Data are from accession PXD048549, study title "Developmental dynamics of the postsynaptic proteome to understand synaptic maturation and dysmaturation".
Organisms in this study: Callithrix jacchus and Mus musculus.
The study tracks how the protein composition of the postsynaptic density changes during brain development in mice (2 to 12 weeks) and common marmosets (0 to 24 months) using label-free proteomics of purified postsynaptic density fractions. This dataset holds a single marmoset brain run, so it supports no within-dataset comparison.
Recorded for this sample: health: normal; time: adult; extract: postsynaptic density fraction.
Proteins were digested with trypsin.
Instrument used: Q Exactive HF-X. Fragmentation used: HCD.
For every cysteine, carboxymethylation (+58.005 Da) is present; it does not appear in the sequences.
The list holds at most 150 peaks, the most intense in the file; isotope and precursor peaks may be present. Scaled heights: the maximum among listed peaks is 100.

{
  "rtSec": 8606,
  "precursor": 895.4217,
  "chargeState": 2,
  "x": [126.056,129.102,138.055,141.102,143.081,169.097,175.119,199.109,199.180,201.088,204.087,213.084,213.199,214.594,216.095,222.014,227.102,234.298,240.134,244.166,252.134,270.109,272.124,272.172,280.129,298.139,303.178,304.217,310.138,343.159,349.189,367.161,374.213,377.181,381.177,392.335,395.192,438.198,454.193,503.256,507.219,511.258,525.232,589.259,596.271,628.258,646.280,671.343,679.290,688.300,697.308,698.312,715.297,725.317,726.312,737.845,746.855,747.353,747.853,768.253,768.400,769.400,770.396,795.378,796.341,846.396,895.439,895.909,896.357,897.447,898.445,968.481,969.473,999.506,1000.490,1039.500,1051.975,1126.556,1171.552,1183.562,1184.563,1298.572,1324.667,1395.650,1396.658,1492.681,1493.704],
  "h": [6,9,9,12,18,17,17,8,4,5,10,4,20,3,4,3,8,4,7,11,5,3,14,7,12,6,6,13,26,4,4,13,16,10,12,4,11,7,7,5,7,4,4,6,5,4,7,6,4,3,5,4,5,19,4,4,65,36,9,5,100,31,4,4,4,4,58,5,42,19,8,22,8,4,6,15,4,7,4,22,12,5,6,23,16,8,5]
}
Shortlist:
#1 EPAPPN[+0.9840]GSAAEPPAEAGAR | strong, 95%
PTMs: deamidation on N6
Error: +0.6 ppm
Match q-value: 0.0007
Protein: Paralemmin-1 (PALM, U3B7V4)
Residues: 331-349
Peak labels:
int PA-CO 141.102
int AA 143.081
int PA 169.097
y1+ 175.119
a2+ 199.109
int AE 201.088
int PN[+0.9840] 213.084
int GSA 216.095
b2+ 227.102
int PN[+0.9840]G 270.109
int AAE 272.124
b3-H2O+ 280.129
b3+ 298.139
y3+ 303.178
int PPN[+0.9840] 310.138
int PPN[+0.9840]G 367.161
y4+ 374.213
b4-H2O+ 377.181
int APPN[+0.9840] 381.177
b4+ 395.192
int PPN[+0.9840]GS 454.193
y5+ 503.256
y11-H2O++ 511.258
int PPN[+0.9840]GSA 525.232
b6-H2O+ 589.259
b7-H2O+ 646.280
y7+ 671.343
y16-H2O++ 737.845
y16++ 746.855
y16++ isotope 747.353
y16++ 2nd isotope 747.853
y8+ 768.400
y8+ isotope 769.400
y8+ 2nd isotope 770.396
y9+ 897.447
y9+ isotope 898.445
y10+ 968.481
y11+ 1039.500
y12+ 1126.556
y13+ 1183.562
y13+ isotope 1184.563
y14+ 1298.572
y15+ 1395.650
y15+ isotope 1396.658
y16+ 1492.681